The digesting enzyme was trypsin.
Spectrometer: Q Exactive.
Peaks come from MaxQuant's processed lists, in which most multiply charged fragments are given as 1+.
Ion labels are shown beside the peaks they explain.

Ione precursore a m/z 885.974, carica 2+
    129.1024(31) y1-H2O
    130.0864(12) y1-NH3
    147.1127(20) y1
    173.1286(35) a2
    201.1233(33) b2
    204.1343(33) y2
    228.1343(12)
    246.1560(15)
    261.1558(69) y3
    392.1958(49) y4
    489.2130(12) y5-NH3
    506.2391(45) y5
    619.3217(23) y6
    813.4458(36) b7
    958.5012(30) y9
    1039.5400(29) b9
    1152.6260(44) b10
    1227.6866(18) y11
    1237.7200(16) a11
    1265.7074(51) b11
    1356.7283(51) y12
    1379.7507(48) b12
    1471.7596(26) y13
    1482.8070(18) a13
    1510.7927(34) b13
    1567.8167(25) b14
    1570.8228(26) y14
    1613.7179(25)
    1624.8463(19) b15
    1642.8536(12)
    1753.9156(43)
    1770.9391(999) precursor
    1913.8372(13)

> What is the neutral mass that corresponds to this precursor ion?
The expression (m/z − 1.00728) × 2 evaluates to 1769.933 Da.

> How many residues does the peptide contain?
16 residues in total.

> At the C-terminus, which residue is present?
Lysine, K.

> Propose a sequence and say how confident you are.
SLVDELRPEIINMGGK
Conf.: almost certain, 99%

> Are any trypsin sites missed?
The peptide contains none.

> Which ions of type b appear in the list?
b2, b7, b9, b10, b11, b12, b13, b14 and b15.